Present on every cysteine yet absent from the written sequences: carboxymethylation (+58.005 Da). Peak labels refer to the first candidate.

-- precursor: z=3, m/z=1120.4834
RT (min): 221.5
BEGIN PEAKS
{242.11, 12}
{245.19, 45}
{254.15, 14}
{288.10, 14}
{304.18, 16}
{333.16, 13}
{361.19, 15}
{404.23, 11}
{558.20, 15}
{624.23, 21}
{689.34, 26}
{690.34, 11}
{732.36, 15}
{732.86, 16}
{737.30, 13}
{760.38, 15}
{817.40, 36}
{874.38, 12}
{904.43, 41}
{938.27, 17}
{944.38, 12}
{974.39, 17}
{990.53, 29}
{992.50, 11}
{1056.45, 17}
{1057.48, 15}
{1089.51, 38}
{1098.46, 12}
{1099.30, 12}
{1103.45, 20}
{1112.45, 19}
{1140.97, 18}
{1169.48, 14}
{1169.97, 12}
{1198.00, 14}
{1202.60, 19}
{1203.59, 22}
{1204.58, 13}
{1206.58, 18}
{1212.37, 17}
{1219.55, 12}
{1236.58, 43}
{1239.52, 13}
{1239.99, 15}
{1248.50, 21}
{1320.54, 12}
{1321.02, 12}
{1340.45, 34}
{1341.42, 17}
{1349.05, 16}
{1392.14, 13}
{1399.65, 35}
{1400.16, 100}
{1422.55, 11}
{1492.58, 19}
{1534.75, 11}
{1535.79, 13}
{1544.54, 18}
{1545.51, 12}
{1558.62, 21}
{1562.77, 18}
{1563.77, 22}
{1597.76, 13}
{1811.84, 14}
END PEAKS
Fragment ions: 245.19 = y2, 333.16 = int. QGF, 938.27 = b7, 1099.30 = b8, 1103.45 = b18-H2O++, 1112.45 = b18++, 1140.97 = b19++, 1169.48 = b20++, 1198.00 = b21++, 1202.60 = y24-H2O++, 1212.37 = b9, 1239.52 = b22-H2O++, 1239.99 = b22-NH3++, 1248.50 = b22++, 1320.54 = b24++, 1340.45 = b10, 1349.05 = b25++, 1422.55 = b26++, 1492.58 = b28-H2O++, 1544.54 = b12
Rank 1: KECENCDCLQGFQLTHSLGGGTGSGM(ox)GTLLI
How sure: strong
Formula: C137H219N37O53S4
Calculated monoisotopic mass: 3358.4462 Da
Intensity explained: 30%
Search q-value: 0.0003
Protein match: Tubulin beta-3 chain (Tubb3, Q9ERD7)
Organism: Mus musculus
Precursor neutral mass: 3358.428 Da

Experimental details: Species in the dataset: Callithrix jacchus and Mus musculus. The digesting enzyme was trypsin. The measurements used Q Exactive HF-X as the mass spectrometer and HCD for fragmentation.